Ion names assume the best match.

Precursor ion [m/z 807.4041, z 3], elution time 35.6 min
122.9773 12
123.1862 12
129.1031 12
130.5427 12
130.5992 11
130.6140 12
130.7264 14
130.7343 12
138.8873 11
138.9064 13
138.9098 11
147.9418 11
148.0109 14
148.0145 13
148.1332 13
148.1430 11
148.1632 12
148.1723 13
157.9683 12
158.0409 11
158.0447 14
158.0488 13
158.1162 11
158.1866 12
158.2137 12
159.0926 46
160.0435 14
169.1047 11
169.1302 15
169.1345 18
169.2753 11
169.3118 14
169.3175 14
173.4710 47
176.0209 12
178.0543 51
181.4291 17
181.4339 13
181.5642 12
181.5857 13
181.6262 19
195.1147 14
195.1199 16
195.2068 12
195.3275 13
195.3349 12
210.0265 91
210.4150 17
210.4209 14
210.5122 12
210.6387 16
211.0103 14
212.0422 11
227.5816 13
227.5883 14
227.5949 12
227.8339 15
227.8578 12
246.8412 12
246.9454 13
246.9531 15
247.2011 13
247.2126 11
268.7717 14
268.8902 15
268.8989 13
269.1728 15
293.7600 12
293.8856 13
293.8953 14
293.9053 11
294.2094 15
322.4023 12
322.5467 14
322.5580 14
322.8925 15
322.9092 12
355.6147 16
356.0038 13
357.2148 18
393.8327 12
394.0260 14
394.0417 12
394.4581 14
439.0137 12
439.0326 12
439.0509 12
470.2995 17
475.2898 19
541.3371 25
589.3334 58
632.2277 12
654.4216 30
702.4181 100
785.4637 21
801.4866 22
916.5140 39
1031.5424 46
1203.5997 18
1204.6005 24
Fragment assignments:
mz,ion
702.42,y6+
589.33,y5+
1031.54,y9+
159.09,imm. W
916.51,y8+
654.42,b6+
541.34,b5+
1204.60,b11+ isotope
801.49,y7+
785.46,b7+
475.29,y4+
357.21,b3+
1203.60,b11+
470.30,b4+
129.10,y1-H2O+
Rank 1: DKLLALMSESDWDDVINTNLK - 99%
PTMs: none
Elemental formula: C105H170N26O37S
Theoretical neutral mass: 2419.1941 Da
Explained intensity: 28%
Cleavages seen: 12 of 20
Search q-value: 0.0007
Organism: Kuenenia stuttgartiensis
Precursor neutral mass: 2419.190 Da
Order not shown by the fragments: D1-L3, S8-D11, T18-K21

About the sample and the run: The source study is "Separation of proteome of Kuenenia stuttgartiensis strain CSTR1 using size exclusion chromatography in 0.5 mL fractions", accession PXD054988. Taxonomy: Candidatus Kuenenia stuttgartensis. Sample details: run type: fraction series; strain: CSTR1; material: cell extract; extract: size exclusion fraction F4 (0.5 mL); fraction: F4. The digestion used trypsin. These are HCD spectra acquired on Orbitrap Fusion.